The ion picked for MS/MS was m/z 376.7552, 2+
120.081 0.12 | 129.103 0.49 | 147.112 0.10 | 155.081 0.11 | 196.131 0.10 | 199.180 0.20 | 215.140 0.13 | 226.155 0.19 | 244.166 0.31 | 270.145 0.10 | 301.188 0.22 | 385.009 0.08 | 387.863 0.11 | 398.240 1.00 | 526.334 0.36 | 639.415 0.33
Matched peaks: y1 = 147.11, y2 = 244.17, y3 = 301.19, y4 = 398.24, y5 = 526.33, y6 = 639.42, y1-H2O = 129.10, y2-H2O = 226.16, a2 = 199.18, internal PG = 155.08
Candidates:
  IIKPGPK, probability 0.50
  ILKPGPK, probability 0.50
Precursor neutral mass: 751.496 Da

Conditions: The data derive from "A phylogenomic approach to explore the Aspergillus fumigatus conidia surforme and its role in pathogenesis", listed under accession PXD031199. Recorded for this sample: material: conidial surface peptides (trypsin shaving); medium: potato dextrose agar. The digest was prepared with trypsin. Spectrometer: Q Exactive HF.